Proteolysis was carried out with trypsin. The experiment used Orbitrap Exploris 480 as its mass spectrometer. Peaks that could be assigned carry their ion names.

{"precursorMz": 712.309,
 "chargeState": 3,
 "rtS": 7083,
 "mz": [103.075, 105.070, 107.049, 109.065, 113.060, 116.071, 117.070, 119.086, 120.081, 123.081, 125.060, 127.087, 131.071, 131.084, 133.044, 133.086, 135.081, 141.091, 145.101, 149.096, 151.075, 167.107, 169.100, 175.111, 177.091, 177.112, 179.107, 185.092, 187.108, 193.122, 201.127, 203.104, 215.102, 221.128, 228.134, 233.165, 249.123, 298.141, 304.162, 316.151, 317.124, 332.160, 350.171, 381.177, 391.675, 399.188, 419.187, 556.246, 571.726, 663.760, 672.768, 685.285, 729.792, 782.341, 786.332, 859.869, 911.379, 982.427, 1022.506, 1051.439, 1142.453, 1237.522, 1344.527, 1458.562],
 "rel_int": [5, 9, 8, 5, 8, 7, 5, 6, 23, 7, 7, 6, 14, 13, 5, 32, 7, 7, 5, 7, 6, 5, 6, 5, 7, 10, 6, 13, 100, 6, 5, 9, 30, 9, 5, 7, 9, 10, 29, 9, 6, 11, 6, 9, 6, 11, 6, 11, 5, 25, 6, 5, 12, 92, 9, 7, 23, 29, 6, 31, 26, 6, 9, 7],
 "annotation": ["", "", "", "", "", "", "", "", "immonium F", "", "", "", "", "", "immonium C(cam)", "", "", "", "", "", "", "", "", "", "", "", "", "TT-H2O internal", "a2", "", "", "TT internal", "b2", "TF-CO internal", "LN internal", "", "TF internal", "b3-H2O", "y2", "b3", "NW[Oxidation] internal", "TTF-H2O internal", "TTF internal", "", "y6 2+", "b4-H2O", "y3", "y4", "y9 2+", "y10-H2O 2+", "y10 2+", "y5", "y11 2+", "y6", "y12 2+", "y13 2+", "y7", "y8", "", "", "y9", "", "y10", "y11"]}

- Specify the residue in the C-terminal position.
  Arginine, i.e. R.

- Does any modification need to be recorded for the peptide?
  Yes, specifically oxidation on W8 and carbamidomethylation on C9.

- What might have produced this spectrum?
  DVTTFLNW[Oxidation]C[Carbamidomethyl]AEPEHDER
ID confidence: high, 90%